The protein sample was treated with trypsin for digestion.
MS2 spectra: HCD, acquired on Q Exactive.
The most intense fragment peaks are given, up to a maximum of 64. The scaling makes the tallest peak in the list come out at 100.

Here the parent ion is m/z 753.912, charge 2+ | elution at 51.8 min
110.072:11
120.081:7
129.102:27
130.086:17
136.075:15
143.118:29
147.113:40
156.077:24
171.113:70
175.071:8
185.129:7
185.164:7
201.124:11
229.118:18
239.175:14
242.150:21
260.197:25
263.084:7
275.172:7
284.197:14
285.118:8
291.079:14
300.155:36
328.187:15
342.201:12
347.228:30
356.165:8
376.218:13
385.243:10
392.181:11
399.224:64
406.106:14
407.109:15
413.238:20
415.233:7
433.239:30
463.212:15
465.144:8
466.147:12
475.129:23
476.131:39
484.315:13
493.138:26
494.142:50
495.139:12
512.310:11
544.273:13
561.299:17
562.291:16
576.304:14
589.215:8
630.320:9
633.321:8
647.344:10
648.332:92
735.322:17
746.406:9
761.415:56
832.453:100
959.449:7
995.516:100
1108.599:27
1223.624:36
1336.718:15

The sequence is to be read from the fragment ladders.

With m/z 753.912 and charge 2+, the precursor has a neutral mass of 1505.809 Da.

y ions read from the C-terminal end; the starting point is water plus a proton (19.018):
y1 147.113: +128.095 = K
y2 275.172: +128.059 = Q
y3 376.218: +101.046 = T
y4 433.239: +57.021 = G
y5 561.299: +128.060 = Q
y6 648.332: +87.033 = S
y7 761.415: +113.083 = L/I
y8 832.453: +71.038 = A
y9 995.516: +163.063 = Y
y10 1108.599: +113.083 = L/I
y11 1223.624: +115.025 = D
y12 1336.718: +113.094 = L/I
From the final y ion to the full peptide (MH+): 170.10 = possibly A + V, or G + L/I (order not shown)

Stepping through the b ions from the N-terminus, beginning from a proton (1.007):
b2 171.113: +170.106 = possibly A + V, or G + L/I (order not shown)
b3 284.197: +113.084 = L/I
b4 399.224: +115.027 = D
b5 512.310: +113.086 = L/I
b7 746.406: +234.096 = possibly A + Y, or F + S, or H + P (order not shown)

Combined: <170.106>LDLYALSQGTQK. These steps give only the mass of each gap. L is written for L/I.

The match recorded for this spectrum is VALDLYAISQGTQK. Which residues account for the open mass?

The gap of 170.106 is VA, calculated 170.106.
Peptide mass: 1505.809 Da (calculated).

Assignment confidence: 99%
What each peak is:
995.516 y(9)
832.453 y(8)
648.332 y(6)
171.113 b(2)
399.224 b(4)
761.415 y(7)
147.113 y(1)
300.155 ALD internal
1223.624 y(11)
433.239 y(4)
143.118 a(2)
1108.599 y(10)
129.102 y(1)-18
413.238 ALDL internal
229.118 LD internal
561.299 y(5)
130.086 y(1)-17
1336.718 y(12)
136.075 immonium Y
284.197 b(3)
484.315 a(5)
544.273 y(5)-17
376.218 y(3)
342.201 LDL internal
392.181 DLY internal
512.310 b(5)
201.124 IS internal
746.406 b(7)
630.320 y(6)-18
185.129 AL internal
275.172 y(2)
415.233 y(4)-18